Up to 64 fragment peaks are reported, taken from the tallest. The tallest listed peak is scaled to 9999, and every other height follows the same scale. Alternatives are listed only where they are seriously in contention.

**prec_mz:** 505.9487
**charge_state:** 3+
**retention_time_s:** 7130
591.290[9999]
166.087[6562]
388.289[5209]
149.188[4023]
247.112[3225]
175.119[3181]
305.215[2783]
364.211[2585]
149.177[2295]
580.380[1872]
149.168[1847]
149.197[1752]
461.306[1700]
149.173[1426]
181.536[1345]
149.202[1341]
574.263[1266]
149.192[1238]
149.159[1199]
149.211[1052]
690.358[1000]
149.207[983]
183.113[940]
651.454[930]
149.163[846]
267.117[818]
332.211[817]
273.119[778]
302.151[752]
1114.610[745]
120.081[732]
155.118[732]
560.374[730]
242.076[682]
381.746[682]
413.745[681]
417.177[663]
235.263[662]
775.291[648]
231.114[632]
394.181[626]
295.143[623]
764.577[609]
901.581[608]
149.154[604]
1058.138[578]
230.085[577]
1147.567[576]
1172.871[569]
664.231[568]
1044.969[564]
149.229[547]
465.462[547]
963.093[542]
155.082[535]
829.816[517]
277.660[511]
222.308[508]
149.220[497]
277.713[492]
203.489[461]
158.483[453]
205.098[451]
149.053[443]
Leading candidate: VM(+15.99)FK(+304.21)VPGFDR (prob. 99%)
Modified residues: oxidation on M2 and a TMTpro tag on K4 | Precursor error: +0.2 ppm | Explained intensity: 32% | Backbone bonds with an ion: 5 of 9 | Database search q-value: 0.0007 | Taxon: Mus musculus
Fragment matches:
mz,ion
175.119,y1
591.290,y5
690.358,y6
247.112,b2
394.181,b3
413.745,b4²⁺
273.119,y2-NH3
574.263,y5-NH3
183.113,b2-CH4SO
302.151,PGF internal
417.177,PGFD internal
120.081,Imm-F
305.215,whole tag

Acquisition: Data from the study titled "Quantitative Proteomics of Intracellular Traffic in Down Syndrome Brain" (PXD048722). Sample from Mus musculus. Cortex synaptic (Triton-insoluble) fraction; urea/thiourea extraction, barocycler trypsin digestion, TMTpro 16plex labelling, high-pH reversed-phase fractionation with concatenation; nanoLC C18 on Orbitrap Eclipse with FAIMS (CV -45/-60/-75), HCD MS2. Conditions of this sample: strain: Ts65Dn x B6C3F1 offspring; material: cerebral cortex synaptic fraction; extract: Triton-insoluble synaptic fraction. Digestion was done with trypsin.